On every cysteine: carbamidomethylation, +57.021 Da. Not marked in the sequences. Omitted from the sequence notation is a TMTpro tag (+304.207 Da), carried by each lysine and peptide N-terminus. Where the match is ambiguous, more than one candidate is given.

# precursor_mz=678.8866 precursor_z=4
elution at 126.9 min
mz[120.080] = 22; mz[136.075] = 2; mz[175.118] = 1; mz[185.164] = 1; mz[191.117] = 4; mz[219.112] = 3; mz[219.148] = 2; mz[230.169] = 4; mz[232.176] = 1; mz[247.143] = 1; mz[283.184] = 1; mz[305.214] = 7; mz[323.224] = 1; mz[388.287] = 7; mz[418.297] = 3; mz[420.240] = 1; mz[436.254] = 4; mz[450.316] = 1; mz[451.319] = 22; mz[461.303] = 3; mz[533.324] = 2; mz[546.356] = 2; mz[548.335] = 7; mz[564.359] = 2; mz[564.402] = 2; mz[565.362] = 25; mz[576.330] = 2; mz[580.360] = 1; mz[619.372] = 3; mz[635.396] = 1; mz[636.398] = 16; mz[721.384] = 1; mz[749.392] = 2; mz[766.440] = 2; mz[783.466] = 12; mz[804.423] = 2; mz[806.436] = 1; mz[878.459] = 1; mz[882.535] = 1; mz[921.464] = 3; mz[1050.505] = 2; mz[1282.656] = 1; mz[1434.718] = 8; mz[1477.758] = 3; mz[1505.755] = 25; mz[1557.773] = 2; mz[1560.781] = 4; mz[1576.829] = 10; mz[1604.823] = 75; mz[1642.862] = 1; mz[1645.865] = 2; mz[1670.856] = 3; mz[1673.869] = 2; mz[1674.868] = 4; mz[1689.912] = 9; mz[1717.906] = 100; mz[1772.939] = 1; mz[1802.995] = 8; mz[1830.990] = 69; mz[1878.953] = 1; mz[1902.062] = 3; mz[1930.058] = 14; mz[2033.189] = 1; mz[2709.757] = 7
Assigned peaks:
ion	m/z
y(1) +K	451.319
y(2) +N	565.362
y(2) 2+	283.184
y(3) +A	636.398
y(4) +F	783.466
y(5) +V	882.535
b(1) +M	436.254
b(4) +LQE	806.436
b(5) +D	921.464
b(6) +E	1050.505
b(9) +LRD	1434.718
b(10) +A	1505.755
b(11) +V	1604.823
b(12) +L	1717.906
b(13) +L	1830.990
b(14) +V	1930.058
y(2)-NH3	548.335
y(3)-NH3	619.372
y(4)-NH3	766.440
a(10)	1477.758
a(11)	1576.829
a(12)	1689.912
a(13)	1802.995
a(14)	1902.062
FA-CO internal	191.117
FA internal	219.112
VF-CO internal	219.148
VF internal	247.143
imm. F	120.080
whole tag	305.214
Call: MLQEDELRDAVLLVFANK (0.99)
PTMs: only the fixed ones
Calculated mass: 2711.5177 Da
Precursor error: -0.2 ppm
Protein's organism: Mus musculus
Neutral mass: 2711.517 Da
Stretches of unproven order: L2-E4, L7-D9

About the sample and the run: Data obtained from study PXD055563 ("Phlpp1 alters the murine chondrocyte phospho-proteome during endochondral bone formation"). This sample is of Mus musculus origin. Sample details: material: chondrocytes; extract: total protein (unenriched); fraction: 02. Proteins were proteolysed with trypsin. What were the spectra measured on? Orbitrap Fusion Lumos.